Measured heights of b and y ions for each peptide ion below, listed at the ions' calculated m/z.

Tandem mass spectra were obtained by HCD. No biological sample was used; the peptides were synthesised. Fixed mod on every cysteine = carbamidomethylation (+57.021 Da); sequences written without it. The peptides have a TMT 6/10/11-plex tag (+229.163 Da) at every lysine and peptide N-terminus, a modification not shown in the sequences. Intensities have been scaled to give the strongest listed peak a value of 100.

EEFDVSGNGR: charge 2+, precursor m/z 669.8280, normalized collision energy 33
175.119 ... 14 y1
232.140 ... 5 y2
346.183 ... 2 y3
359.213 ... 24 b1
403.205 ... 6 y4
488.255 ... 26 b2
490.237 ... 11 y5
589.305 ... 99 y6
635.324 ... 11 b3
704.332 ... 7 y7
750.351 ... 100 b4
849.419 ... 21 b5
851.401 ... 19 y8
936.451 ... 11 b6
980.443 ... 14 y9
993.473 ... 6 b7
1107.516 ... 5 b8
1164.537 ... 7 b9

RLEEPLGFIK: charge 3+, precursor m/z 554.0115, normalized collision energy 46
193.639 ... 22 b1++
250.181 ... 4 b2++
314.703 ... 54 b3++
376.276 ... 100 y1
379.224 ... 39 b4++
386.271 ... 15 b1
427.750 ... 82 b5++
484.292 ... 8 b6++
489.360 ... 51 y2
499.355 ... 6 b2
512.803 ... 18 b7++
586.337 ... 4 b8++
628.398 ... 18 b3
636.428 ... 14 y3
693.450 ... 47 y4
757.441 ... 24 b4
806.534 ... 9 y5
854.493 ... 4 b5
903.586 ... 6 y6
967.577 ... 4 b6
1024.599 ... 16 b7
1171.667 ... 4 b8

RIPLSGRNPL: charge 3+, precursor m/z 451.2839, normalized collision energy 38
132.102 ... 2 y1
193.639 ... 92 b1++
229.155 ... 89 y2
250.181 ... 8 b2++
298.708 ... 12 b3++
355.250 ... 9 b4++
386.271 ... 23 b1
398.766 ... 9 b5++
427.276 ... 19 b6++
499.355 ... 2 b2
505.327 ... 30 b7++
556.320 ... 25 y5
562.349 ... 3 b8++
643.352 ... 100 y6
756.436 ... 22 y7
853.489 ... 27 y8
966.573 ... 5 y9

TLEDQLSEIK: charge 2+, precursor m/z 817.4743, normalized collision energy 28
331.218 ... 27 b1
376.276 ... 64 y1
444.302 ... 20 b2
489.360 ... 36 y2
573.345 ... 31 b3
618.402 ... 11 y3
688.371 ... 100 b4
705.434 ... 34 y4
929.514 ... 37 b6
946.577 ... 62 y6
1016.546 ... 11 b7
1061.604 ... 25 y7
1145.589 ... 32 b8
1190.647 ... 17 y8
1258.673 ... 23 b9
1303.731 ... 15 y9

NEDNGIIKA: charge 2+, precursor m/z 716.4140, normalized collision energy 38
344.213 ... 40 b1
447.313 ... 77 y2
473.256 ... 33 b2
560.397 ... 55 y3
588.283 ... 100 b3
671.890 ... 66 b8++
673.481 ... 10 y4
702.326 ... 23 b4
730.502 ... 23 y5
759.347 ... 41 b5
872.431 ... 68 b6
959.572 ... 22 y7
985.515 ... 37 b7
1088.615 ... 15 y8